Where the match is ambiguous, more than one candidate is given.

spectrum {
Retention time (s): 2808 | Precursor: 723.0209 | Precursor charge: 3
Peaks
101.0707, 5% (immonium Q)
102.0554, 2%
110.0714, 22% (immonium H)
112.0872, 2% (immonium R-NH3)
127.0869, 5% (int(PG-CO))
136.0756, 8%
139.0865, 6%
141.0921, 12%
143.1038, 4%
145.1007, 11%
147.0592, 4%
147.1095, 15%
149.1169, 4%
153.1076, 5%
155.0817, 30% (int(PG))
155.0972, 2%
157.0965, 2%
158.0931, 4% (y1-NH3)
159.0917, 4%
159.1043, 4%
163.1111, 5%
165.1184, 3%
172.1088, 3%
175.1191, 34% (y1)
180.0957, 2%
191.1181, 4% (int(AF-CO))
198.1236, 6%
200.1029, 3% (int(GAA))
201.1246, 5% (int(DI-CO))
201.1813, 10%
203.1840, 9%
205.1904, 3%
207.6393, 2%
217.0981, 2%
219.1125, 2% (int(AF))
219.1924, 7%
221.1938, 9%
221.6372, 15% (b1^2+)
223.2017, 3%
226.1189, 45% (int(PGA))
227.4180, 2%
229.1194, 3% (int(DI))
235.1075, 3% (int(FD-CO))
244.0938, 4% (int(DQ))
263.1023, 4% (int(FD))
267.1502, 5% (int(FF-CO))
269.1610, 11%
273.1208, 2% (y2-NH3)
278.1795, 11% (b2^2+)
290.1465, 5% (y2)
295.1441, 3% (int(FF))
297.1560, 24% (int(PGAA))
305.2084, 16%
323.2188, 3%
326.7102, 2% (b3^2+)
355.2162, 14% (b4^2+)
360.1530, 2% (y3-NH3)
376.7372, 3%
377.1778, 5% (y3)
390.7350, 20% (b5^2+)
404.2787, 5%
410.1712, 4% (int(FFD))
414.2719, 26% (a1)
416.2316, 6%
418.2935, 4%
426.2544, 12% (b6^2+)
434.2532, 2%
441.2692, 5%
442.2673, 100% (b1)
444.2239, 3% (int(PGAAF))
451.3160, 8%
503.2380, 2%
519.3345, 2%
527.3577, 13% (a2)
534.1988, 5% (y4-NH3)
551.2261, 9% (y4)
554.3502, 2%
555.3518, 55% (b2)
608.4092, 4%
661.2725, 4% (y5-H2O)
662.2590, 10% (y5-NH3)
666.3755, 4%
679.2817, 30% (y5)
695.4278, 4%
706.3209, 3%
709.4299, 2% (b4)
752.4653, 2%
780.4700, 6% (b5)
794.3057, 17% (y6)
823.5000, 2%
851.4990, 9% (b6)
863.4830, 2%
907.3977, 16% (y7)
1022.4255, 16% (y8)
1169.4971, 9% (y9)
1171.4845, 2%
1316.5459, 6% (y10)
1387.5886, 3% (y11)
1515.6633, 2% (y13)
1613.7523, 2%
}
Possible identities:
1. (+304.21)-HIPGAAFFDIDQC(+71.04)SDR (confidence 90%)
Mods: an iTRAQ 8-plex tag on the N-terminus and propionamide on C13
Molecular formula: C88[13C]7H143N26[15N]O29S
Error: -2.9 ppm
Explained intensity: 72%
Bond coverage: 15 of 15
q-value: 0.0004
Residues whose order the peaks leave open: none

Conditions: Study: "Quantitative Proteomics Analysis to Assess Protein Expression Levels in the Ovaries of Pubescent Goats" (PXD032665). The sample is from Capra hircus. Cleavage enzyme: trypsin. The mass spectrometer was Q Exactive HF.